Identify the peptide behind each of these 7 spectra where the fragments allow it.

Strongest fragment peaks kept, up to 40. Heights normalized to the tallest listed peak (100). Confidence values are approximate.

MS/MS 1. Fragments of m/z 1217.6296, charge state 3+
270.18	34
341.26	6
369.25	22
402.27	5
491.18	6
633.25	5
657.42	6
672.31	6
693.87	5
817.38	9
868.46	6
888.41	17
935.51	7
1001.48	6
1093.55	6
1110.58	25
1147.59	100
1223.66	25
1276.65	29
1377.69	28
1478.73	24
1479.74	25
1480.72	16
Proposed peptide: AVVVLDGQDNVLYSELVNEITTEPN[+0.9840]YDAALAALK via the M+2 peak [fairly confident, 90%]
Modified residues: deamidation on N25
Monoisotopic mass: 3647.8458 Da
Intensity explained: 85%
Backbone bonds with an ion: 11 of 33
Measured neutral mass: 3649.867 Da (M+2 peak)
Fragment annotation:
270.18	34	b3
341.26	6	a4
369.25	22	b4
402.27	5	y4
491.18	6	int PN[+0.9840]YD
633.25	5	int PN[+0.9840]YDAA
657.42	6	y7
672.31	6	none
693.87	5	none
817.38	9	none
868.46	6	none
888.41	17	none
935.51	7	y9
1001.48	6	none
1093.55	6	b11-NH3
1110.58	25	b11
1147.59	100	y11
1223.66	25	b12
1276.65	29	y12
1377.69	28	y13
1478.73	24	y14
1479.74	25	y14+i
1480.72	16	none

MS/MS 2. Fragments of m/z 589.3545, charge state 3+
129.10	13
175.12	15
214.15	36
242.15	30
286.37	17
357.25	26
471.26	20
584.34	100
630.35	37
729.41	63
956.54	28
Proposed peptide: [+57.0215]-AITQLILNLVEGSPIK [doubtful, 35%]; alternatively something unlisted [leaning, 65%]
Measured neutral mass: 1765.042 Da
Fragment annotation:
129.10	13	y1-H2O
175.12	15	none
214.15	36	a2
242.15	30	b2
286.37	17	none
357.25	26	y3
471.26	20	b4
584.34	100	b5
630.35	37	y6
729.41	63	y7
956.54	28	y9

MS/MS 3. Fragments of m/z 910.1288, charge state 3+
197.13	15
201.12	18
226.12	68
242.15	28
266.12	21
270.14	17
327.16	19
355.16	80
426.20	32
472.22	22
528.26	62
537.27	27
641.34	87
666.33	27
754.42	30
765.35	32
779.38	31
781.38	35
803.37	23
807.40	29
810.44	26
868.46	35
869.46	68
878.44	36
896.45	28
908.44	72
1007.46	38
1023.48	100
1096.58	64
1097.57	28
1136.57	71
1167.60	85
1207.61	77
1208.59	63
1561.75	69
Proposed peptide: AH[+57.0215]YVLLNVEAPQEAIDELETNFR [doubtful, 35%]; alternatively [+57.0215]-AHYVLLNVEAPQEAIDELETNFR [doubtful, 35%]; alternatively something unlisted [doubtful, 30%]
Measured neutral mass: 2727.365 Da
Fragment annotation, taking the likeliest candidate:
197.13	15	none
201.12	18	none
226.12	68	int PQ
242.15	28	none
266.12	21	b2
270.14	17	none
327.16	19	none
355.16	80	int PQE
426.20	32	int EAPQ
472.22	22	none
528.26	62	b4
537.27	27	y4
641.34	87	b5
666.33	27	y5
754.42	30	b6
765.35	32	none
779.38	31	none
781.38	35	y13²⁺
803.37	23	none
807.40	29	none
810.44	26	none
868.46	35	b7
869.46	68	none
878.44	36	none
896.45	28	none
908.44	72	y7
1007.46	38	none
1023.48	100	y8
1096.58	64	b9
1097.57	28	none
1136.57	71	y9
1167.60	85	b10
1207.61	77	y10
1208.59	63	none
1561.75	69	y13

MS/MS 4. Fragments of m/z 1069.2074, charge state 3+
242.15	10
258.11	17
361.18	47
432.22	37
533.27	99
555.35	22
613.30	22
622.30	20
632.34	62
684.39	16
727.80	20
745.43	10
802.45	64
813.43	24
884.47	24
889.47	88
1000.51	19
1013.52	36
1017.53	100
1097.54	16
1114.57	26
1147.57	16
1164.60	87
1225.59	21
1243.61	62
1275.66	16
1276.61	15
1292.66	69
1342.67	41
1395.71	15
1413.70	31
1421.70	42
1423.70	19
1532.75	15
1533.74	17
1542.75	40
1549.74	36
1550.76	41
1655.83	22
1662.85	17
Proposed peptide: KAEIIEEAETEVAEIQEQFQSGLVTAGER via the M+1 peak [confident, 99%]
Modified residues: none
Monoisotopic mass: 3203.5834 Da
Intensity explained: 95%
Backbone bonds with an ion: 22 of 28
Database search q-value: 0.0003
Measured neutral mass: 3204.600 Da (M+1 peak)
Fragment annotation:
242.15	10	int IQ
258.11	17	int QE
361.18	47	y3
432.22	37	y4
533.27	99	y5
555.35	22	b5
613.30	22	b11-H2O²⁺
622.30	20	b11²⁺
632.34	62	y6
684.39	16	b6
727.80	20	none
745.43	10	y7
802.45	64	y8
813.43	24	b7
884.47	24	b8
889.47	88	y9
1000.51	19	y10-NH3
1013.52	36	b9
1017.53	100	y10
1097.54	16	b10-NH3
1114.57	26	b10
1147.57	16	y11-NH3
1164.60	87	y11
1225.59	21	b11-H2O
1243.61	62	b11
1275.66	16	none
1276.61	15	none
1292.66	69	y12
1342.67	41	b12
1395.71	15	b13-H2O
1413.70	31	b13
1421.70	42	y13
1423.70	19	none
1532.75	15	y14-NH3
1533.74	17	y14-NH3+i
1542.75	40	b14
1549.74	36	y14
1550.76	41	y14+i
1655.83	22	b15
1662.85	17	y15

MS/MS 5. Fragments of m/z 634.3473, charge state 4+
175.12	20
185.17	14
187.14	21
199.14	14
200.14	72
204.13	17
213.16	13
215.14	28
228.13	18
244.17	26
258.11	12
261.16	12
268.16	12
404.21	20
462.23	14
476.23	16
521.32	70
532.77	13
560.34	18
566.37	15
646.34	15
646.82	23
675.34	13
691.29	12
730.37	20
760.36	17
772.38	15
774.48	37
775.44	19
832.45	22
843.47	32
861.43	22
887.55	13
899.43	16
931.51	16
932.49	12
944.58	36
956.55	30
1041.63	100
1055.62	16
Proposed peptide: VVSGGTHNHLFLLDLVDK[+57.0215]NLTGK [doubtful, 20%]; alternatively VVSGGTHNHLFLLDLVD[+57.0215]KNLTGK [doubtful, 10%]; alternatively something unlisted [leaning, 70%]
Measured neutral mass: 2533.360 Da
Fragment annotation, taking the likeliest candidate:
175.12	20	none
185.17	14	none
187.14	21	none
199.14	14	b2
200.14	72	none
204.13	17	y2
213.16	13	none
215.14	28	none
228.13	18	none
244.17	26	none
258.11	12	none
261.16	12	none
268.16	12	b3-H2O
404.21	20	none
462.23	14	none
476.23	16	none
521.32	70	none
532.77	13	none
560.34	18	none
566.37	15	none
646.34	15	none
646.82	23	none
675.34	13	none
691.29	12	none
730.37	20	none
760.36	17	none
772.38	15	none
774.48	37	none
775.44	19	none
832.45	22	y7
843.47	32	b16-NH3²⁺
861.43	22	none
887.55	13	none
899.43	16	none
931.51	16	y8
932.49	12	none
944.58	36	none
956.55	30	none
1041.63	100	none
1055.62	16	none

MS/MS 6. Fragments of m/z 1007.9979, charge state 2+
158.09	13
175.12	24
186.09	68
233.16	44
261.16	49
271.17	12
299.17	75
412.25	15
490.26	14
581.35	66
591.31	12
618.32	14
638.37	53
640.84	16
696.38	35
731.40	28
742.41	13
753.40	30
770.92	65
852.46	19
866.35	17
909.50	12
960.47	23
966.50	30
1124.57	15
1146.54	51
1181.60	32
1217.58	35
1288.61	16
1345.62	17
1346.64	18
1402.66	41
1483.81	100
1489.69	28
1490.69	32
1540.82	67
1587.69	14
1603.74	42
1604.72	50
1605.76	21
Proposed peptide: [+57.0215]-AGLINSGGAAGENDLQESVR [leaning, 70%]; alternatively something unlisted [doubtful, 30%]
Measured neutral mass: 2013.981 Da
Fragment annotation:
158.09	13	a2
175.12	24	y1
186.09	68	b2
233.16	44	none
261.16	49	none
271.17	12	a3
299.17	75	b3
412.25	15	b4
490.26	14	y4
581.35	66	none
591.31	12	none
618.32	14	y5
638.37	53	none
640.84	16	none
696.38	35	none
731.40	28	y6
742.41	13	none
753.40	30	none
770.92	65	none
852.46	19	none
866.35	17	none
909.50	12	none
960.47	23	y8
966.50	30	none
1124.57	15	none
1146.54	51	y10
1181.60	32	none
1217.58	35	y11
1288.61	16	y12
1345.62	17	y13
1346.64	18	y13+i
1402.66	41	y14
1483.81	100	none
1489.69	28	y15
1490.69	32	y15+i
1540.82	67	none
1587.69	14	none
1603.74	42	y16
1604.72	50	none
1605.76	21	none

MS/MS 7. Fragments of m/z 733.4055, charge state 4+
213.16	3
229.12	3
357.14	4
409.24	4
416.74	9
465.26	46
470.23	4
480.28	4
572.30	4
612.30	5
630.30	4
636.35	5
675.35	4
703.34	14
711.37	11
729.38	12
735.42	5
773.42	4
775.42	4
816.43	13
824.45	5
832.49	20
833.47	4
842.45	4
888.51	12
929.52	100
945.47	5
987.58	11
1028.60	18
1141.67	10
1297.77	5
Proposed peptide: DASTIAAVIIEPFSGSAGVIVPPVGYLQR via the M+3 peak [fairly confident, 90%]
Modified residues: none
Monoisotopic mass: 2926.5804 Da
Intensity explained: 70%
Backbone bonds with an ion: 10 of 28
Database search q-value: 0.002
Measured neutral mass: 2929.593 Da (M+3 peak)
Fragment annotation:
213.16	3	int VI
229.12	3	none
357.14	4	b4-H2O
409.24	4	none
416.74	9	y7²⁺
465.26	46	y8²⁺
470.23	4	b5-H2O
480.28	4	none
572.30	4	none
612.30	5	b7-H2O
630.30	4	b7
636.35	5	y5
675.35	4	none
703.34	14	none
711.37	11	b8-H2O
729.38	12	b8
735.42	5	y6
773.42	4	none
775.42	4	none
816.43	13	none
824.45	5	b9-H2O
832.49	20	none
833.47	4	none
842.45	4	b9
888.51	12	none
929.52	100	y8
945.47	5	none
987.58	11	none
1028.60	18	y9
1141.67	10	y10
1297.77	5	y12

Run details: Peptides were produced with trypsin as the protease. Instrument used: Q Exactive HF. Fragmentation used: HCD.